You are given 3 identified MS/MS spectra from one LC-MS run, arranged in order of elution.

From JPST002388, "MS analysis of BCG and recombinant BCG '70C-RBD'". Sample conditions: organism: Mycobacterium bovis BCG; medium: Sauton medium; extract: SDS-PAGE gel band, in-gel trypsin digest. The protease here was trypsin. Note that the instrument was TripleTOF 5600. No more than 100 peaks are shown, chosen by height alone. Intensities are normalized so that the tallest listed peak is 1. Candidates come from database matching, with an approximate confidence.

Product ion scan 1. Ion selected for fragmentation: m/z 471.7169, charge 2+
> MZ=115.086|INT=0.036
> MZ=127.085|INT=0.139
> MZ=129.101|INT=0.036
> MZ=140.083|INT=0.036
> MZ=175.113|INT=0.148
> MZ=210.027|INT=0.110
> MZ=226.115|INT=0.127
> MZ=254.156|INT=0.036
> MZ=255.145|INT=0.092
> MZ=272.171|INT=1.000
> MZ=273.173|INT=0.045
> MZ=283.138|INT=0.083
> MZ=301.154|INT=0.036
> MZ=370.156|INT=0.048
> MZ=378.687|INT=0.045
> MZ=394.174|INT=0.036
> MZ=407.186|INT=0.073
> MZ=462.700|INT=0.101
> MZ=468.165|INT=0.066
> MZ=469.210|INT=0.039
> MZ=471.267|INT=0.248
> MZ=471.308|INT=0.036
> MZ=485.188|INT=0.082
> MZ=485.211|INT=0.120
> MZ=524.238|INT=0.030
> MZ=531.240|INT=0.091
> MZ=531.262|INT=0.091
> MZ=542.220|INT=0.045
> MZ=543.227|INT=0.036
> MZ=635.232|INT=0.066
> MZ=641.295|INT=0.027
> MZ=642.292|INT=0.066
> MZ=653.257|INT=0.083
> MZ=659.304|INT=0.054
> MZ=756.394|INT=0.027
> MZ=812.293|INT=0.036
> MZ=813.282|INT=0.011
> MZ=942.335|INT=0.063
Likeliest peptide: [Acetyl]-SGPQGSDPR
ID confidence: almost certain
Modified residues: acetylation on the N-terminus | Bonds covered: 7 of 8 | Observed mass: 941.419 Da
Fragment ions: 175.113 y1, 226.115 int(PQ), 255.145 y2-NH3, 272.171 y2, 273.173 y2 M+1, 283.138 int(GPQ), 378.687 y7++, 394.174 b4-H2O, 407.186 y8++, 462.700 precursor-H2O++, 469.210 b5, 531.262 y5, 641.295 y6-H2O, 642.292 y6-NH3, 653.257 b7-H2O, 659.304 y6, 756.394 y7

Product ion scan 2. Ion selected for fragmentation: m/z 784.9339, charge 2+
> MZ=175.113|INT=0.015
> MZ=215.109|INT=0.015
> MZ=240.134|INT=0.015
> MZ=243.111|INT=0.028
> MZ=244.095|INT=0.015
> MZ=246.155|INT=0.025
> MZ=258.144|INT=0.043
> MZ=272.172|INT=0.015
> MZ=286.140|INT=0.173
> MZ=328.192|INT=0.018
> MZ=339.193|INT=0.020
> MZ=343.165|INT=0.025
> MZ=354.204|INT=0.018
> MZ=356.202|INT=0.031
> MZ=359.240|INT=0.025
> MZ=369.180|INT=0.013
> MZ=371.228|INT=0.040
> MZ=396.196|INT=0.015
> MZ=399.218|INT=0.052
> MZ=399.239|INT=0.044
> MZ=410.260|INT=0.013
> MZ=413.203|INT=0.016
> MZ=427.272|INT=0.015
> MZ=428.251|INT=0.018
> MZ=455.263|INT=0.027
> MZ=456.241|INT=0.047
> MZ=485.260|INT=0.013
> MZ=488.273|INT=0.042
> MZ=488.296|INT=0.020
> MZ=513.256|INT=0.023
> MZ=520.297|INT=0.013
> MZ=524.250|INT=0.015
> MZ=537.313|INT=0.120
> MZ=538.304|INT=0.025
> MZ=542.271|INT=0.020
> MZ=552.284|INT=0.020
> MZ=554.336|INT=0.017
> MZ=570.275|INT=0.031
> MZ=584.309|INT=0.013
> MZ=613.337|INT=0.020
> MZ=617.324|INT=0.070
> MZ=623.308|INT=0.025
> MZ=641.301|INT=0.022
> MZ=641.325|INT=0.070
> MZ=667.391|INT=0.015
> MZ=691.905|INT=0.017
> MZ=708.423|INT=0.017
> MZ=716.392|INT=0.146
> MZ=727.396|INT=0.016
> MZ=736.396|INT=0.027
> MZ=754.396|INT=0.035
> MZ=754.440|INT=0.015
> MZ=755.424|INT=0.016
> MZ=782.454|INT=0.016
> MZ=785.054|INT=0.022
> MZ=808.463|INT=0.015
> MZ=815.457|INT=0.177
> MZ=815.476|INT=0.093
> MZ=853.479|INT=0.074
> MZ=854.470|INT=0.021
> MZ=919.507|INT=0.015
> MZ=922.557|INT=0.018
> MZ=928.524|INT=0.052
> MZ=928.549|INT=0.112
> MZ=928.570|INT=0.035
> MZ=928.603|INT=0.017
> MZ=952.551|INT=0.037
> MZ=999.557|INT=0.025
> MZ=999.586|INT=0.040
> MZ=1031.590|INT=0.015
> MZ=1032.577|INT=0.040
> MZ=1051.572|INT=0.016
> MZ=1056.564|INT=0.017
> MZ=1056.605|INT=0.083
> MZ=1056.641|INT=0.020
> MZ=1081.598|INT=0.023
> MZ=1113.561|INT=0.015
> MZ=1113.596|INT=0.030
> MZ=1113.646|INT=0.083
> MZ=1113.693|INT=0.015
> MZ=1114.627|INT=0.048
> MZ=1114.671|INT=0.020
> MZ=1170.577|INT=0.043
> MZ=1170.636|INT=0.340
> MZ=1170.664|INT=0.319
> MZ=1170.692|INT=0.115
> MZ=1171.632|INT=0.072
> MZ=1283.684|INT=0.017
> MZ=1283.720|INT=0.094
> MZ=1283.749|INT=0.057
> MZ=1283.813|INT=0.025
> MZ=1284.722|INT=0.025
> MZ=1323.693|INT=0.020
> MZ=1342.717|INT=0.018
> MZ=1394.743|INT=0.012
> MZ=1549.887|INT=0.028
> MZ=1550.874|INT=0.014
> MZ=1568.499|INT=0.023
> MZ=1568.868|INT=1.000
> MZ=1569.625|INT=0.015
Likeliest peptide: ADVIGGGAIVVEELAR
ID confidence: almost certain
Modified residues: none | Bonds covered: 14 of 15 | Observed mass: 1567.853 Da
Fragment ions: 175.113 y1, 243.111 int(GGGA), 246.155 y2, 258.144 a3, 286.140 b3, 359.240 y3, 371.228 a4, 399.218 b4, 428.251 a5, 456.241 b5, 488.273 y4, 513.256 b6, 520.297 y10-NH3++, 552.284 b7-H2O, 570.275 b7, 613.337 a8, 617.324 y5, 623.308 b8-H2O, 641.325 b8, 691.905 y14++, 716.392 y6, 736.396 b9-H2O, 754.396 b9, 815.457 y7, 853.479 b10, 854.470 b10 M+1, 928.549 y8, 952.551 b11, 999.586 y9, 1056.605 y10, 1081.598 b12, 1113.646 y11, 1170.636 y12, 1171.632 y12 M+1, 1283.720 y13, 1284.722 y13 M+1, 1323.693 b14, 1394.743 b15, 1568.868 precursor

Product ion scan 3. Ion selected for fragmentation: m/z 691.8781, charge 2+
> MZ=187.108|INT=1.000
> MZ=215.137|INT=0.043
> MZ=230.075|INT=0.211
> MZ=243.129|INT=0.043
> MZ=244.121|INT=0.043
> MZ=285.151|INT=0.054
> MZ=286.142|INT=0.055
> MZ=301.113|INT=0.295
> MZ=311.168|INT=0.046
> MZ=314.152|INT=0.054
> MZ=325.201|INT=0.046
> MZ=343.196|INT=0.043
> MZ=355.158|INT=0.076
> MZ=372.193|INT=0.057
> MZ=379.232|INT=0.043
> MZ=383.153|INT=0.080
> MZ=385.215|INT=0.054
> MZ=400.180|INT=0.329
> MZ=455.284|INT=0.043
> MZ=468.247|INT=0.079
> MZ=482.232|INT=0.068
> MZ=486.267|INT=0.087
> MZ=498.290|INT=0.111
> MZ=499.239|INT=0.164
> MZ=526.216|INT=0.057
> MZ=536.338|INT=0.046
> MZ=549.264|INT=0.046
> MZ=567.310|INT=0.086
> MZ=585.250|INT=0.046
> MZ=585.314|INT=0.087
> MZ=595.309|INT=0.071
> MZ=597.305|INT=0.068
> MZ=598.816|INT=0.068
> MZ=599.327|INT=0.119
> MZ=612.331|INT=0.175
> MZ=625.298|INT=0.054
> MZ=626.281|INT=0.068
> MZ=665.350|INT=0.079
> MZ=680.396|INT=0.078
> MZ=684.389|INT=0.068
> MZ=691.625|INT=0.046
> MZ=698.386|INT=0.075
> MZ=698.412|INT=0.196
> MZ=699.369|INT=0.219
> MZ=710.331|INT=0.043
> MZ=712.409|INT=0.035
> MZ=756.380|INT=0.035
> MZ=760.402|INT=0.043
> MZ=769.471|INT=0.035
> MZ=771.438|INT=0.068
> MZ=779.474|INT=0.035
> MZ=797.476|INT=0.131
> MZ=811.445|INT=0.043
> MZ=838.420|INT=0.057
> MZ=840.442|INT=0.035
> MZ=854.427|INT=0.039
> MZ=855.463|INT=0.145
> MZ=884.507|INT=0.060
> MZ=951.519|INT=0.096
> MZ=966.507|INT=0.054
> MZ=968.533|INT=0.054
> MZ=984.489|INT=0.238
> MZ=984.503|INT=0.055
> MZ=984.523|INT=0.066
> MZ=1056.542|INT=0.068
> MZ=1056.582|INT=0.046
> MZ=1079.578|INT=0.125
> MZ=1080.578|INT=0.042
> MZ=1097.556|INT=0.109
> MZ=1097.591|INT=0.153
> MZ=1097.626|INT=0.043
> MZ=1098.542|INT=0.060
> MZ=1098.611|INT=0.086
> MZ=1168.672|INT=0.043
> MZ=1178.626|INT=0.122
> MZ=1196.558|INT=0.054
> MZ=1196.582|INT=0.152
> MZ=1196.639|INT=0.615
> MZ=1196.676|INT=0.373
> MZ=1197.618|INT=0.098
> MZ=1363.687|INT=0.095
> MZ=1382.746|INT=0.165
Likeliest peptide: DNAVVLSGVELVPA
ID confidence: almost certain
Modified residues: none | Bonds covered: 11 of 13 | Observed mass: 1381.742 Da
Fragment ions: 187.108 y2, 215.137 int(EL-CO), 230.075 b2, 243.129 int(EL), 285.151 int(NAV), 286.142 int(GVE), 301.113 b3, 372.193 a4, 383.153 b4-NH3, 400.180 b4, 482.232 b5-NH3, 499.239 b5, 595.309 b6-NH3, 612.331 b6, 684.389 y7, 699.369 b7, 756.380 b8, 771.438 y8, 838.420 b9-NH3, 855.463 b9, 884.507 y9, 966.507 b10-H2O, 984.503 b10, 1079.578 b11-H2O, 1080.578 b11-H2O M+1, 1097.591 b11, 1098.611 b11 M+1, 1178.626 b12-H2O, 1196.639 b12, 1382.746 precursor